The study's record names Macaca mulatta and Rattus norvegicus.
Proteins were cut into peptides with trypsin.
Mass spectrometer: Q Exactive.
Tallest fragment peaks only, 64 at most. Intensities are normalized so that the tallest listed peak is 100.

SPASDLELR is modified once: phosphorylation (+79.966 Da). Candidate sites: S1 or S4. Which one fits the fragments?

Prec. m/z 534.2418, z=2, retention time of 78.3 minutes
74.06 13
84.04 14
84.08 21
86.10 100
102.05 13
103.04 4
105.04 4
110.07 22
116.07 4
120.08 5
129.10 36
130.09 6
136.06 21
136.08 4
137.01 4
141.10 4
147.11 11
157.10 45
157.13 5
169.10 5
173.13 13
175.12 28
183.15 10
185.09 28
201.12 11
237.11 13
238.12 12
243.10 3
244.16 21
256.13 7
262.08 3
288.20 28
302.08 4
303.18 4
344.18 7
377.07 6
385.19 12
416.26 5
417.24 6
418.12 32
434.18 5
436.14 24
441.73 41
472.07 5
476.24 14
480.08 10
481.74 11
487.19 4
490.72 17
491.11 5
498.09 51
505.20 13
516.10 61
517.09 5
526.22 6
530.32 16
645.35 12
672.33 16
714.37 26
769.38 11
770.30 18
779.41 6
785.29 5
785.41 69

The modification lies on S4, hence SPAS(ph)DLELR. b2 at 185.09, b3 at 256.13 and y8²⁺ at 490.72: consistent with S4, not with S1.

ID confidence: almost certain, 99%
Explained peaks: 84.04 Imm-E-H2O, 86.10 Imm-L/I, 102.05 Imm-E, 141.10 internal-PA-CO, 157.10 a2, 169.10 internal-PA, 175.12 y1, 185.09 b2, 238.12 b3-H2O, 256.13 b3, 288.20 y2, 417.24 y3, 441.73 y8-H3PO4²⁺, 490.72 y8²⁺, 530.32 y4, 645.35 y5, 714.37 y6-H3PO4, 785.41 y7-H3PO4